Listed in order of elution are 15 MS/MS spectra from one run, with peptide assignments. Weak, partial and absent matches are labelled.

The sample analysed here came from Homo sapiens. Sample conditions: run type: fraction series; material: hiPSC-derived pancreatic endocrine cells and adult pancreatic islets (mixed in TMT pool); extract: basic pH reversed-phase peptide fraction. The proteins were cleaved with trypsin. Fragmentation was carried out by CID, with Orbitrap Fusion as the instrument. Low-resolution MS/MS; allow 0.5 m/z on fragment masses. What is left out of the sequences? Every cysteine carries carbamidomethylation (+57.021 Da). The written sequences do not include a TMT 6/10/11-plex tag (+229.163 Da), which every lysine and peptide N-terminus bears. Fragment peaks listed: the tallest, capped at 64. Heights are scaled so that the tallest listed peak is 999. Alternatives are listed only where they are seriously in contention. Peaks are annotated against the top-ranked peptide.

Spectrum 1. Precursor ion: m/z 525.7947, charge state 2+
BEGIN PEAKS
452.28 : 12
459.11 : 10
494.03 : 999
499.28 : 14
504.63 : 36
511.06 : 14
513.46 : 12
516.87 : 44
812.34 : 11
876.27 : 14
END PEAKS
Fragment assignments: precursor-H2O^2 516.87
Proposed peptide: AVLM(ox)SER
Chance of being right: 0.90
Competing matches: none found

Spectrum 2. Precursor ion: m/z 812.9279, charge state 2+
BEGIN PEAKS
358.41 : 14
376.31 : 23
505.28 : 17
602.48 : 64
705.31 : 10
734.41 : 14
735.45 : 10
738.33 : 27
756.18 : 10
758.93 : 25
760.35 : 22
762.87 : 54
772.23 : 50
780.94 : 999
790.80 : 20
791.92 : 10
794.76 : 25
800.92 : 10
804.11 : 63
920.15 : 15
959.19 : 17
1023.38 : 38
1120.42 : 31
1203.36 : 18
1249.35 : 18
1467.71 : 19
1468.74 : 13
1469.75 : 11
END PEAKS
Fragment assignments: y1 376.31, y3 602.48, y5 760.35, b4 705.31, b7 1023.38, precursor-H2O^2 804.11
Proposed peptide: QM(ox)SLCGTPEK
Chance of being right: 0.90
Competing matches: none found

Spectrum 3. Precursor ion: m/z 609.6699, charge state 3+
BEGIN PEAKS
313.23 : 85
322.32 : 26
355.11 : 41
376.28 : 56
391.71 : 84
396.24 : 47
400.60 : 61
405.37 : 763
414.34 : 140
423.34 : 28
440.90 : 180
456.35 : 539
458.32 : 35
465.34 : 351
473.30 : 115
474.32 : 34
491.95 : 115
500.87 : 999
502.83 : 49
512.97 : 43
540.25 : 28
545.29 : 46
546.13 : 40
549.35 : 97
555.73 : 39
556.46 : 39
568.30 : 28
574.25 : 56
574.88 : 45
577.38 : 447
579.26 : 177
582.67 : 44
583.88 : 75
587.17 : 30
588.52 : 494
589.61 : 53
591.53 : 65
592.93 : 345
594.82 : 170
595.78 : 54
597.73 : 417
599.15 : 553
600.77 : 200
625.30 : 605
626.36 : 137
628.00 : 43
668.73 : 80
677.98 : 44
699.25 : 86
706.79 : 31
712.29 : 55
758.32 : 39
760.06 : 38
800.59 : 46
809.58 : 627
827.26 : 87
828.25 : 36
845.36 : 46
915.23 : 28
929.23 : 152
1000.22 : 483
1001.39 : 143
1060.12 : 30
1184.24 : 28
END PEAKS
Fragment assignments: no assignments
Proposed peptide: unidentified

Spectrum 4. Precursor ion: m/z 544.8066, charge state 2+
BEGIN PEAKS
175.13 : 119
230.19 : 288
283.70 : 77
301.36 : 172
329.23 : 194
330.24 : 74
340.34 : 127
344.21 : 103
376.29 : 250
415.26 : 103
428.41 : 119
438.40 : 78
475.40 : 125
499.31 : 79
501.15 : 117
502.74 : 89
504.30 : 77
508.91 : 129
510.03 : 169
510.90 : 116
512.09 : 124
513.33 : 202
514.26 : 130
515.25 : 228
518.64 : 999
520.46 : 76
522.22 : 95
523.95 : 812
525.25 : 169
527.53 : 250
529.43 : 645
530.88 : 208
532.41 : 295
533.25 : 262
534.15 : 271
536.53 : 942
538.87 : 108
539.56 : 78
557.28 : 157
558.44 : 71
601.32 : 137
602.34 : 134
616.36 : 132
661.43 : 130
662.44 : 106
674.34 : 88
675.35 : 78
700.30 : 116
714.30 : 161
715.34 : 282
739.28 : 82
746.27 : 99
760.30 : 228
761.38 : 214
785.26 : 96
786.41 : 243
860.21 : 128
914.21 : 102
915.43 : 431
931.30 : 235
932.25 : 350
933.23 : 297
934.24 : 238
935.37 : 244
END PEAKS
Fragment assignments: y1 175.13, y5 674.34, b1 344.21, b2 415.26, b3 601.32, b4 714.30, b5 785.26
Proposed peptide: NAWLAER
Chance of being right: 0.65
Competing matches: none found

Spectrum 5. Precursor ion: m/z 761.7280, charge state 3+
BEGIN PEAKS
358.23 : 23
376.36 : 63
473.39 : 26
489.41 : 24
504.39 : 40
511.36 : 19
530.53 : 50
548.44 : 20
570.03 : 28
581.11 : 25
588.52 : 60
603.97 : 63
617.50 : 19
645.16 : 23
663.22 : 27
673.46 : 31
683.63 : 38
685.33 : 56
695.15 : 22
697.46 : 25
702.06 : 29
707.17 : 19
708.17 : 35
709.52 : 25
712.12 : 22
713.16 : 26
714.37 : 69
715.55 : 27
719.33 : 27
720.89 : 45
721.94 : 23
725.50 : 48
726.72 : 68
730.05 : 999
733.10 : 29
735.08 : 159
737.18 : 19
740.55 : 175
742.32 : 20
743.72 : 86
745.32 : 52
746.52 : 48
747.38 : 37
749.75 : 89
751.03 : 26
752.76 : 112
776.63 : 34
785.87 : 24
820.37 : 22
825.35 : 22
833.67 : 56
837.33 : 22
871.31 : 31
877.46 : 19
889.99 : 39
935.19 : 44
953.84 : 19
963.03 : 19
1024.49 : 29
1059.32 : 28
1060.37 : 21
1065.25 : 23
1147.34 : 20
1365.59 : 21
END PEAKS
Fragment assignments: no assignments
Proposed peptide: not identified

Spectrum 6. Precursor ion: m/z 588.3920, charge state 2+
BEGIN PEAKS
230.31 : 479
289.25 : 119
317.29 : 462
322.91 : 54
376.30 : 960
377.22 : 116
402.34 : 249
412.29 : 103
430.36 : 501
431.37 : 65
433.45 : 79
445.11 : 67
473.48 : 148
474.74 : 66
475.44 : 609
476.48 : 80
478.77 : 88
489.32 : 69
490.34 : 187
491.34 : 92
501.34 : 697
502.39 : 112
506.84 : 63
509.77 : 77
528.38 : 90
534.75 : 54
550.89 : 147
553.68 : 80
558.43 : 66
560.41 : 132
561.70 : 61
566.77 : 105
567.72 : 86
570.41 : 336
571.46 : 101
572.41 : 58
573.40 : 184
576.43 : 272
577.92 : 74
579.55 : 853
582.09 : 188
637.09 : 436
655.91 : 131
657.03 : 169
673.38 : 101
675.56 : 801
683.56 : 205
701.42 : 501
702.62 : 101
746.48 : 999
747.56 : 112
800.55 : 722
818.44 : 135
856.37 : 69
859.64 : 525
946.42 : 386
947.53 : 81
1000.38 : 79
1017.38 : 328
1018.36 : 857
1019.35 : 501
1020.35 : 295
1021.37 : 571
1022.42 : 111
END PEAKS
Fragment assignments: y1 376.30, y2 475.44, y4 675.56, y5 746.48, y6 859.64, b1 317.29, b2 430.36, b3 501.34, b5 701.42, b6 800.55, b2-H2O 412.29, b5-H2O 683.56, a1 289.25, a2 402.34, a3 473.48, a4 560.41, b4-H2O or y3-H2O 570.41, precursor-H2O^2 579.55, y1 iso1 377.22, b2 iso1 431.37, y2 iso1 476.48, b3 iso1 502.39, y5 iso1 747.56
Proposed peptide: SIASLVK
Chance of being right: 0.70
Competing matches: none found

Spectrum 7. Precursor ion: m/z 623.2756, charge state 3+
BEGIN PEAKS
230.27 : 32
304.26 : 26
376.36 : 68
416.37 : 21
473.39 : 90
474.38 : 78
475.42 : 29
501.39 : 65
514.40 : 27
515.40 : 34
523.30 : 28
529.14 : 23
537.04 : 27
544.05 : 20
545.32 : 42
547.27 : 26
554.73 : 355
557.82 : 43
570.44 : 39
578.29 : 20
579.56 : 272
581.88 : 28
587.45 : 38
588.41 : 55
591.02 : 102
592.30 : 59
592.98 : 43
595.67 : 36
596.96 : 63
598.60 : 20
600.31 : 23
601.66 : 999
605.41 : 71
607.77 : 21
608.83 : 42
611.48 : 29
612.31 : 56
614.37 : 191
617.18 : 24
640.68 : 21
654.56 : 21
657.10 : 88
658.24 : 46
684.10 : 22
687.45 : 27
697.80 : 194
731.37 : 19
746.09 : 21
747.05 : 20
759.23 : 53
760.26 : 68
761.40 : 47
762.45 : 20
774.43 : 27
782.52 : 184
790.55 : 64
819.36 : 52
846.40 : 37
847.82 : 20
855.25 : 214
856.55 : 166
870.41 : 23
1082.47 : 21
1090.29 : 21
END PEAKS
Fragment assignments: no assignments
Proposed peptide: no peptide assigned

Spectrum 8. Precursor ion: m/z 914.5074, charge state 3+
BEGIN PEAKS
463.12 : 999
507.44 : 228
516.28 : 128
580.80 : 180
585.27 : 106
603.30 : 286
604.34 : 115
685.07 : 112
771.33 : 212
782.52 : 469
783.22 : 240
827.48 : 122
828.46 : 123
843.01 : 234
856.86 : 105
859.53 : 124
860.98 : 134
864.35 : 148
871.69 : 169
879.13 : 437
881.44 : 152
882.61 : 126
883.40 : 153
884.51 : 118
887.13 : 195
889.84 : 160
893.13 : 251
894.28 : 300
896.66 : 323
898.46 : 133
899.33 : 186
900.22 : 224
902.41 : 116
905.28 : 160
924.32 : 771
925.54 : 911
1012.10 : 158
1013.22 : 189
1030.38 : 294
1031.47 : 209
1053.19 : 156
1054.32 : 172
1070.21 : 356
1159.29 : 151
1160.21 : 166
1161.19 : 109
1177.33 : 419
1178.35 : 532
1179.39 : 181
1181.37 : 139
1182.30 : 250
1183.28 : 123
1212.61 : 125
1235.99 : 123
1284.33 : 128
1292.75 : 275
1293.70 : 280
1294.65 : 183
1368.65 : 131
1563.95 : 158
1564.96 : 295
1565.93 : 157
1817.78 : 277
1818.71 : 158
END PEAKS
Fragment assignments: no assignments
Proposed peptide: no confident match

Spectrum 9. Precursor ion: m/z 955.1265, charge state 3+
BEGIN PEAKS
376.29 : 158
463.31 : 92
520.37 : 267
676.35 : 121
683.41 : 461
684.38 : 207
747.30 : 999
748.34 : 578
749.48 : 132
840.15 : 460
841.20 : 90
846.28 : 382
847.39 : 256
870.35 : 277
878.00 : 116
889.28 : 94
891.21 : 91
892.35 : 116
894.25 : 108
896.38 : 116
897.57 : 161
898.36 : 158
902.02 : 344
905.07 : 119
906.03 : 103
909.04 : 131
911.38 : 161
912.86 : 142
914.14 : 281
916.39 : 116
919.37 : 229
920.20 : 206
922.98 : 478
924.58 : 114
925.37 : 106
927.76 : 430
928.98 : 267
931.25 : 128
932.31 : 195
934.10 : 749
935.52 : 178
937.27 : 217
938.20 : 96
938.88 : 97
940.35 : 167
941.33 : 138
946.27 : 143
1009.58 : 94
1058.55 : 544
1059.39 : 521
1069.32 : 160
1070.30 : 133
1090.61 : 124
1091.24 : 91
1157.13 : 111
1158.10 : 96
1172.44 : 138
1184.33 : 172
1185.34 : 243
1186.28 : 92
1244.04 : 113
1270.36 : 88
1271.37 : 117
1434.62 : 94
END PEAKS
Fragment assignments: no assignments
Proposed peptide: no confident match

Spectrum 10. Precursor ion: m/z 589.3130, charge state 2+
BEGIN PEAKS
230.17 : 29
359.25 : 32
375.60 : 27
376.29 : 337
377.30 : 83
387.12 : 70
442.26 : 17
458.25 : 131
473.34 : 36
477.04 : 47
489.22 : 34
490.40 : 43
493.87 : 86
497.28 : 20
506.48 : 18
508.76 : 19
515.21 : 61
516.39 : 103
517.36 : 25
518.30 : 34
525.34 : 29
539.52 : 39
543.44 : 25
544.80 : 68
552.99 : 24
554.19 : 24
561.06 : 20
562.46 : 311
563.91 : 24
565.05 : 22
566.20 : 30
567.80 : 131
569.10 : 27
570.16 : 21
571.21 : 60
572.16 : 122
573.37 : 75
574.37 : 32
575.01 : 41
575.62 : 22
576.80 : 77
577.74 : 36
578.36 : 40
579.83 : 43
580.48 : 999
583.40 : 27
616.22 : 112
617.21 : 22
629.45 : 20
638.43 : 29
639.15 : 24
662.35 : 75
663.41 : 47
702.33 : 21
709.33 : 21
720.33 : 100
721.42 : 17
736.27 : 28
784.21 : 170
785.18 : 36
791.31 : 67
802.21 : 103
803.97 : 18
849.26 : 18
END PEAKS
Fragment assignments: no assignments
Proposed peptide: none found

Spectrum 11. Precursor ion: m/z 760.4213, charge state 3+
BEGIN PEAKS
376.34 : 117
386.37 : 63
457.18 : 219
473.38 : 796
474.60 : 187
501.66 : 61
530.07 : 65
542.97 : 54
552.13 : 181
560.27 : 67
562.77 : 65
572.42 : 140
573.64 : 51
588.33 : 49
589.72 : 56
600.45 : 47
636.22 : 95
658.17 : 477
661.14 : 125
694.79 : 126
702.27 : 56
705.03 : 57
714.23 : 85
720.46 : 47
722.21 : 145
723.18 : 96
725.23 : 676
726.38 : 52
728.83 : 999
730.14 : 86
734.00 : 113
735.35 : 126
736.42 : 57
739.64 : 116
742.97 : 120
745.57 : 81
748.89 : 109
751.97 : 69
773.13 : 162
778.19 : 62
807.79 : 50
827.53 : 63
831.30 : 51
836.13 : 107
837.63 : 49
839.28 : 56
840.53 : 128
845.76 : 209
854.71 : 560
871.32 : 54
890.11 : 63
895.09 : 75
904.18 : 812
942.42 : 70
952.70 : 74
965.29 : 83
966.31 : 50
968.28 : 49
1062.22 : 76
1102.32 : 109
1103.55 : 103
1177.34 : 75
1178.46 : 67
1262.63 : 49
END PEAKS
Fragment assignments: no assignments
Proposed peptide: not identified

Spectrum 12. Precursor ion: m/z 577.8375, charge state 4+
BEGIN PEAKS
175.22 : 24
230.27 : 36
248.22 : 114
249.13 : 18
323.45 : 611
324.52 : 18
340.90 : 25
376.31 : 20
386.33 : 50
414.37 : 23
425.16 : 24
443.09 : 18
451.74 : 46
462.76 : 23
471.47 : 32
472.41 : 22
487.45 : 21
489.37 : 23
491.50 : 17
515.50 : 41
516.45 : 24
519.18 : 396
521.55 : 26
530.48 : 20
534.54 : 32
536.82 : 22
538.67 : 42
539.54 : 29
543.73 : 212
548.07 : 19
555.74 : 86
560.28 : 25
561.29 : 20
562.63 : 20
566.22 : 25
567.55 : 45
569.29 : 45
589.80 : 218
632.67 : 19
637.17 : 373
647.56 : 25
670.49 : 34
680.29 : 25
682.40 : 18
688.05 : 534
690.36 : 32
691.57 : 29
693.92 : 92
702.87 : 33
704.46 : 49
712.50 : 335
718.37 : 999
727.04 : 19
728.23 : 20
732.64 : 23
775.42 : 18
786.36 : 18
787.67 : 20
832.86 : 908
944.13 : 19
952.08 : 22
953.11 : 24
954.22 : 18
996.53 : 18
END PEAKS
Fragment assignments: no assignments
Proposed peptide: not identified

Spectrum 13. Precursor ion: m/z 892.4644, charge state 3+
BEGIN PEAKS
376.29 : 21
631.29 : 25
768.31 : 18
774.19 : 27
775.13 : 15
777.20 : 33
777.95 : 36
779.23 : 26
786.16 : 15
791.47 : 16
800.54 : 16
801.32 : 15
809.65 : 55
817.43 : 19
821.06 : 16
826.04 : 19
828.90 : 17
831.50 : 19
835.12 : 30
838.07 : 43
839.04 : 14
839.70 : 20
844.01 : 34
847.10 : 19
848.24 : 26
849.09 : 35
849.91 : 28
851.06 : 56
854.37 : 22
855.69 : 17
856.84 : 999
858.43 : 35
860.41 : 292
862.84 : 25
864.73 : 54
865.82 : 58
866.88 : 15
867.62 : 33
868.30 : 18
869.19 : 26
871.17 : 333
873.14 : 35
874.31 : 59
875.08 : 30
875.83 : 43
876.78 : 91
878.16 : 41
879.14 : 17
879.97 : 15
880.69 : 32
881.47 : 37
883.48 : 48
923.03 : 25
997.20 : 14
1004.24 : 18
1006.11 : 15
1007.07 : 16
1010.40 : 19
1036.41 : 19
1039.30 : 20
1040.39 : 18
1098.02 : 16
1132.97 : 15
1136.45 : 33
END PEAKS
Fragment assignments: no assignments
Proposed peptide: no reliable match

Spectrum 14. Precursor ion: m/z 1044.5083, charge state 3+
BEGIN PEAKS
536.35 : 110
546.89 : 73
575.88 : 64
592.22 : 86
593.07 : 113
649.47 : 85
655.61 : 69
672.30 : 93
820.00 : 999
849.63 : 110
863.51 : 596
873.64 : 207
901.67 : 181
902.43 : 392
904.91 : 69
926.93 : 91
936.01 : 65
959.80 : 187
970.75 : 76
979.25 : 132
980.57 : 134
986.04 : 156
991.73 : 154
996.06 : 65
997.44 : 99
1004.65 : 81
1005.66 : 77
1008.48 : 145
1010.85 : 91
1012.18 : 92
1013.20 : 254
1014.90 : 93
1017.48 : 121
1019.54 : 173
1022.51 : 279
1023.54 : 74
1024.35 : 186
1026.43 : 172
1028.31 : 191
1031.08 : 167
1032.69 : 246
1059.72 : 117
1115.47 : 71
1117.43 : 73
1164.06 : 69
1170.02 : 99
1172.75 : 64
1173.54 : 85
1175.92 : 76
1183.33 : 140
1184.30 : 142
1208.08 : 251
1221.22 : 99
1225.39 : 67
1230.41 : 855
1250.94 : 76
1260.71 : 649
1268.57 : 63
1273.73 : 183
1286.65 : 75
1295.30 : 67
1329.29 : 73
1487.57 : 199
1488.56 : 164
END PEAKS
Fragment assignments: no assignments
Proposed peptide: none found

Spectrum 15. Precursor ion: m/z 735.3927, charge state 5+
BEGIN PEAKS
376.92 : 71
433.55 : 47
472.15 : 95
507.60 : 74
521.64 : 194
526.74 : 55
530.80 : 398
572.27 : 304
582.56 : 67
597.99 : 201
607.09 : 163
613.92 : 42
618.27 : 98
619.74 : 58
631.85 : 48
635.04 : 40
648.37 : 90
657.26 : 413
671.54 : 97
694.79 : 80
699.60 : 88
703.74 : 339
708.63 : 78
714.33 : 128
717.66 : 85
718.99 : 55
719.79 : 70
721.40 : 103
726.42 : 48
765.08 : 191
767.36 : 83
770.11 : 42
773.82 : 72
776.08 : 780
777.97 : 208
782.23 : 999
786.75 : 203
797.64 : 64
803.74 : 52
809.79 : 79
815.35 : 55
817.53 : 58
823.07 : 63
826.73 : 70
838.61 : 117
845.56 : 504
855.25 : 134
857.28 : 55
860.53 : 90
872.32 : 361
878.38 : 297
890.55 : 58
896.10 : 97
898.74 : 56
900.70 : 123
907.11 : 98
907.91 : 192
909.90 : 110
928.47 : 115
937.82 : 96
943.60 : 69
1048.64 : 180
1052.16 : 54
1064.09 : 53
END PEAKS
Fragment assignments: y2 433.55, y3 530.80, y15^2 909.90, y18^3 782.23, y21^3 878.38, b4 618.27, b6 845.56, b14^2 928.47, b17^2 1064.09, y15-H2O^2 900.70
Proposed peptide: GTDDLNPVTSTPAKPSSPPPEFSFNTPGK
Chance of being right: 0.75
Competing matches: none found